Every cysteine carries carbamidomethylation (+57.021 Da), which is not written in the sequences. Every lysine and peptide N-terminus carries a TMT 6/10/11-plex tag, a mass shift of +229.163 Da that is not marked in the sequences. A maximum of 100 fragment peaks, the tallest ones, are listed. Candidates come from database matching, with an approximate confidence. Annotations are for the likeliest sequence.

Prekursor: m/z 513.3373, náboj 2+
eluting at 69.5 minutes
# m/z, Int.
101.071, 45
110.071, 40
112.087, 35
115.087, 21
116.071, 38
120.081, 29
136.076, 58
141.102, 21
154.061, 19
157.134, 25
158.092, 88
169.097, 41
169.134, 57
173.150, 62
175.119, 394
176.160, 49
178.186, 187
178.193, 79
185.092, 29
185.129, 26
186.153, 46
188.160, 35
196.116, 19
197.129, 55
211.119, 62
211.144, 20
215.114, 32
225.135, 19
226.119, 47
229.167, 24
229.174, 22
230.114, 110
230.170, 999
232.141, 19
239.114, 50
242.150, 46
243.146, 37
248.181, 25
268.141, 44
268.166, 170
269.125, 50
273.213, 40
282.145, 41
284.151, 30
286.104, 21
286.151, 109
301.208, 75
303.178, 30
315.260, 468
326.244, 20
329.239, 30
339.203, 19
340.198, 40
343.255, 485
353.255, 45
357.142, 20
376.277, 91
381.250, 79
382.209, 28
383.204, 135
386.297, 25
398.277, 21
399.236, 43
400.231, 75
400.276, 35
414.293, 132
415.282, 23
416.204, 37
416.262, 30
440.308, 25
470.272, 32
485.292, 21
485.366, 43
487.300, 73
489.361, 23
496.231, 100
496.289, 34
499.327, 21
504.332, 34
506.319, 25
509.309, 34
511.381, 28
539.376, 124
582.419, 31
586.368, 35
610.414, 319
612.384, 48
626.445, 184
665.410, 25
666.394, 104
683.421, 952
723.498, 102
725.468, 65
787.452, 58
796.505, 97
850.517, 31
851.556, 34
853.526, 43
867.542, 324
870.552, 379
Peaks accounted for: 230.170 is whole tag | 683.421 is y6+ | 343.255 is b1+ | 315.260 is a1+ | 175.119 is y1+ | 610.414 is b4+ | 268.166 is internal PVA | 539.376 is b3+ | 286.151 is y2-NH3+ | 666.394 is y6-NH3+ | 723.498 is b5+ | 158.092 is y1-NH3+ | 381.250 is internal PVAL | 487.300 is y4+ | 101.071 is Q immonium | 399.236 is y3-NH3+ | 112.087 is R-NH3 immonium | 586.368 is y5+ | 851.556 is b6+ | 509.309 is internal PVALQ | 504.332 is parent-H2O++ | 470.272 is y4-NH3+ | 582.419 is a4+ | 416.262 is y3+ | 303.178 is y2+ | 511.381 is a3+ | 440.308 is b2+
Best candidate: IPVALQR
ID confidence: near certain
Other possibilities: nothing close
Mods: only the fixed ones | Molecular formula: C44[13C]4H85N12[15N]O11 | Theoretical neutral mass: 1024.6596 Da | Organism: Homo sapiens

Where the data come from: Taxonomy: Homo sapiens. Enzymatic digestion was performed using trypsin. The peptide ions were fragmented by HCD; the mass spectrometer was Q Exactive.